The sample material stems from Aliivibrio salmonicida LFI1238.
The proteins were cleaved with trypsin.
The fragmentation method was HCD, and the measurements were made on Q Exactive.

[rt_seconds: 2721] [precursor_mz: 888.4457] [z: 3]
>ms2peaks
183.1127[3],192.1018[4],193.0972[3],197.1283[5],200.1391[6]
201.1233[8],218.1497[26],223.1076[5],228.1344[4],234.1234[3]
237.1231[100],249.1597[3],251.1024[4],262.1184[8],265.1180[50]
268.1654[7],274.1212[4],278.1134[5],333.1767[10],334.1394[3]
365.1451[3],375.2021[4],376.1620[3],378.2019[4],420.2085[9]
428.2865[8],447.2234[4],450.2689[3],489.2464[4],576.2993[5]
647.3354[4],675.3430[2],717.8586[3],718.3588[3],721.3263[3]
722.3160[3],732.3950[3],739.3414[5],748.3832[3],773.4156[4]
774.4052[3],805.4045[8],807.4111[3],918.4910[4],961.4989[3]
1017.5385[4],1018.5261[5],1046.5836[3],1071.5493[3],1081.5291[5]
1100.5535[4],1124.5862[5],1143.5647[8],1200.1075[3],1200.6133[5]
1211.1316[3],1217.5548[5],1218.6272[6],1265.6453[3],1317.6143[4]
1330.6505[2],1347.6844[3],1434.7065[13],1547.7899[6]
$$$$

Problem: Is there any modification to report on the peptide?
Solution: Yep: deamidation on N23.

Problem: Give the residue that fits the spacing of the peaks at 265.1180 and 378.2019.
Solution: The residue mass of leucine or isoleucine (L/I) is 113.0841, which matches the gap of 113.0839.

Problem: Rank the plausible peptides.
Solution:
1) TYISYNFNLISEGDKLGTAGVSN(+0.98)AK	very high, 99%

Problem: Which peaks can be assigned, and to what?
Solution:
  237.12 a2
  265.12 b2
  218.15 y2
  1434.71 y15
  333.18 y3
  420.21 y4
  262.12 int. NF
  201.12 y2-NH3
  805.40 y9
  1143.56 y22++
  200.14 y2-H2O
  1218.63 y13
  1547.79 y16
  1200.61 y13-H2O
  223.11 int. SY-CO
  576.30 y6
  1018.53 y20++
  278.11 int. YN
  378.20 b3
  228.13 int. NL
  918.49 y10
  489.25 int. NFNL
  647.34 y7
  447.22 b4-H2O
  375.20 int. FNL
  251.10 int. SY
  376.16 int. NFN
  1347.68 y14
  234.12 int. NF-CO
  365.15 int. SYN
  1200.11 y23++
  1046.58 y11
  748.38 y8
  961.50 y19++
  718.36 y15++ M+1
  717.86 y15++
  774.41 y16++
  1330.65 y14-NH3

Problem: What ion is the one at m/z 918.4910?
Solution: The ion at m/z 918.4910 is y10, corresponding to the last 10 residues (LGTAGVSNAK), charge 1+.

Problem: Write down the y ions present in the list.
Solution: y2, y3, y4, y6, y7, y8, y9, y10, y11, y13, y14, y15, y16, y19, y20, y22 and y23.